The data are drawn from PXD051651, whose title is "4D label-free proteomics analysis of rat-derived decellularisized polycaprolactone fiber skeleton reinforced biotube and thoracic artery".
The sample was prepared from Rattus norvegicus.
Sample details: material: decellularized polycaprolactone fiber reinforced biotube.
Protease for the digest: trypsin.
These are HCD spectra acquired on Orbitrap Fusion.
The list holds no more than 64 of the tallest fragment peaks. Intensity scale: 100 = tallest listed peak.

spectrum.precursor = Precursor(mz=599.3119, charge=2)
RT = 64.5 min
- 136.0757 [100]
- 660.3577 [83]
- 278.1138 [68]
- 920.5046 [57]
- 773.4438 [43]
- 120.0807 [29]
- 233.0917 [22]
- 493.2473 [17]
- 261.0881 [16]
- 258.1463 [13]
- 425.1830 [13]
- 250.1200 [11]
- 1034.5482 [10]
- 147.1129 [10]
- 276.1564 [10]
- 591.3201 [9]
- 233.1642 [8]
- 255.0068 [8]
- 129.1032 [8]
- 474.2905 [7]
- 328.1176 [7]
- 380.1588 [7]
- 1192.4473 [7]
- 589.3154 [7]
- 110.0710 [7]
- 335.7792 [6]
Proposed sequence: YNFIADVVEK
Confidence: 0.99
Monoisotopic mass: 1196.6077 Da; Error: +1.3 ppm; Share of listed intensity explained: 83%; Precursor neutral mass: 1196.609 Da; Order not shown by the fragments: none
Matched peaks: 136.08 = immonium Y, 660.36 = y6, 278.11 = b2, 920.50 = y8, 773.44 = y7, 120.08 = immonium F, 261.09 = b2-NH3, 258.15 = y2-H2O, 425.18 = b3, 250.12 = a2, 1034.55 = y9, 147.11 = y1, 276.16 = y2, 129.10 = y1-H2O, 474.29 = y4, 589.32 = y5